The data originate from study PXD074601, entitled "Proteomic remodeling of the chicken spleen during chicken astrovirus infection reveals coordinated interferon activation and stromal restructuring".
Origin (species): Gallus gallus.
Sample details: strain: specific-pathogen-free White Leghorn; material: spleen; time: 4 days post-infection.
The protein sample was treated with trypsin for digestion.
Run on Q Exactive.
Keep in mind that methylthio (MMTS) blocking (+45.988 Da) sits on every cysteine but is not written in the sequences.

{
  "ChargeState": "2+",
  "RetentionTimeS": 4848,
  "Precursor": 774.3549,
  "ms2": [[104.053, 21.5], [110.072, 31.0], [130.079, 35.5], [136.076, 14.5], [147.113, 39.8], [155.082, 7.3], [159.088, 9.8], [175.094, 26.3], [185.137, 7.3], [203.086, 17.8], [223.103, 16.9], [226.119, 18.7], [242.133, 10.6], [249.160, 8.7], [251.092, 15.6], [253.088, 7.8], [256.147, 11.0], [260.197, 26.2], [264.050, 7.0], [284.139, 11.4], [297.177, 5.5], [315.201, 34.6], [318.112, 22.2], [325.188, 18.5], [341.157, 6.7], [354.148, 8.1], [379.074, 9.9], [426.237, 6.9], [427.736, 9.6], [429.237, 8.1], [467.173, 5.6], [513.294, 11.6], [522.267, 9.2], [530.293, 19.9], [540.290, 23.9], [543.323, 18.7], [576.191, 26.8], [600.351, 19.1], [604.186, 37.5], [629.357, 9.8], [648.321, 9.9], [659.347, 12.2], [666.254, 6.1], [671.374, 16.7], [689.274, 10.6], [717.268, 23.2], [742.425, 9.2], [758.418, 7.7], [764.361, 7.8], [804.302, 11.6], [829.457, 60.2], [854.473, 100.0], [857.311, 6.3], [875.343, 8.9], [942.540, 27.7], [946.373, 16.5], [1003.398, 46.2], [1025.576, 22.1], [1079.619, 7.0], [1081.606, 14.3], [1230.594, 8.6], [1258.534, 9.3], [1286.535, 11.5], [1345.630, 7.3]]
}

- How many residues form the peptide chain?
  15 amino acid residues.

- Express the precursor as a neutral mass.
  It comes to 1546.695 Da, via (m/z − 1.00728) × 2.

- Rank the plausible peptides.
  MADCGGLPQVSQPAK
ID confidence: confident, 99%
Close rivals: none

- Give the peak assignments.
  147.113,y1
315.201,y3
530.293,y5
629.357,y6
854.473,y8
427.736,y8^2
1081.606,y11
1230.594,y12
1345.630,y13
203.086,b2
318.112,b3
426.237,y4-NH3
325.188,internal PQV
379.074,internal DCGG
104.053,M immonium

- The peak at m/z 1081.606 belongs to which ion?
  At m/z 1081.606 the ion is y11, which denotes the last 11 residues (GGLPQVSQPAK), charge 1+.

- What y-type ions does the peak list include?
  y1, y3, y5, y6, y8, y11, y12 and y13.

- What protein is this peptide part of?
  N-myc downstream regulated 1 (NDRG1, A0A8V0YC02), residues 309 to 323.